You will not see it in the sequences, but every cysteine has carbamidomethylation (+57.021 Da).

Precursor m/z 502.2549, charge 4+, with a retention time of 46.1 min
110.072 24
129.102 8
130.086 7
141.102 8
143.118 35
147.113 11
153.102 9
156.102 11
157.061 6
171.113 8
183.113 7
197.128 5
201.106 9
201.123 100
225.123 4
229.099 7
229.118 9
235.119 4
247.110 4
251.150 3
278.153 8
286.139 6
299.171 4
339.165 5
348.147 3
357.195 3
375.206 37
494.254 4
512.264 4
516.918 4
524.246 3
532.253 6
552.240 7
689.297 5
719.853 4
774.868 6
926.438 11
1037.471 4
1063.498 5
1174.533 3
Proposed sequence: (ac)-DIGLQINFHGDELHPMK
Reliability: 0.90
Other contenders: none
Chemical formula: C89H136N24O27S
Monoisotopic mass: 2004.9727 Da
Precursor error: +8.8 ppm
Explained intensity: 33%
Protein match: Probable imidazolonepropionase (AMDHD1, Q96NU7)
Protein's organism: Homo sapiens
Neutral mass: 2004.990 Da
Order not fixed by the main ion series: D1-F8, G10-L13
Assigned peaks: H immonium at 110.072, y1-H2O at 129.102, y1-NH3 at 130.086, y1 at 147.113, y2 at 278.153, int(GLQ) at 299.171, y3-H2O at 357.195, y3 at 375.206, y4-H2O at 494.254, y4 at 512.264, y9++ at 532.253, y13-NH3++ at 774.868, y8 at 926.438, y9 at 1063.498

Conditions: The analysed material came from Homo sapiens. Protein cleavage by trypsin. Fragmented using HCD.